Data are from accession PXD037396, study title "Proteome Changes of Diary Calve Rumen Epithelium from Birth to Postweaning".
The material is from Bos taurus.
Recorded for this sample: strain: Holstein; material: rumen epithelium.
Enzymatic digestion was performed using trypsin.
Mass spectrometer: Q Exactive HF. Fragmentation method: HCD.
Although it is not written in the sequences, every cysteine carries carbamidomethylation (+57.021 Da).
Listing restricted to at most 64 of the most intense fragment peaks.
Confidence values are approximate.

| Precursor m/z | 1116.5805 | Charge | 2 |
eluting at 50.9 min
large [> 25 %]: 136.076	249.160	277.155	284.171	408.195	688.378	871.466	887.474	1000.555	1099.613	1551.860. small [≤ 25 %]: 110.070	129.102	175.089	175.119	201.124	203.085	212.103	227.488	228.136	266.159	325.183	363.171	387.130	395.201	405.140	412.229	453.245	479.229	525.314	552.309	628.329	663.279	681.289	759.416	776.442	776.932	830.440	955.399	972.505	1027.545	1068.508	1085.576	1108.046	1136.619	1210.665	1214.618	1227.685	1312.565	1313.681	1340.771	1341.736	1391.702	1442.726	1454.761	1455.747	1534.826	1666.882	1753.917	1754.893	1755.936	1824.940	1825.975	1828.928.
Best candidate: YLMASDPNLQVLGAAYIQHK (0.99)
Calculated monoisotopic mass: 2231.1409 Da
Precursor error: +2.5 ppm
Bond coverage: 16 of 19
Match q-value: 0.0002
Source protein: Plakophilin-3 (PKP3, Q08DQ0)
Taxon: Bos taurus
Neutral mass: 2231.146 Da
Assignments:
mz,ion
284.171,y2
412.229,y3
525.314,y4
688.378,y5
759.416,y6
830.440,y7
887.474,y8
1000.555,y9
1099.613,y10
1227.685,y11
1340.771,y12
1551.860,y14
776.442,y14^2
1666.882,y15
1753.917,y16
1824.940,y17
277.155,b2
408.195,b3
479.229,b4
681.289,b6
129.102,y1-18
266.159,y2-18
395.201,y3-17
1210.665,y11-17
1534.826,y14-17
663.279,b6-18
1455.747,b14-18
249.160,a2
1108.046,precursor-17^2
175.089,int MA-28
203.085,int MA
212.103,int PN
228.136,int NL
405.140,int MASD
453.245,int PNLQ
552.309,int PNLQV
110.070,immonium H
136.076,immonium Y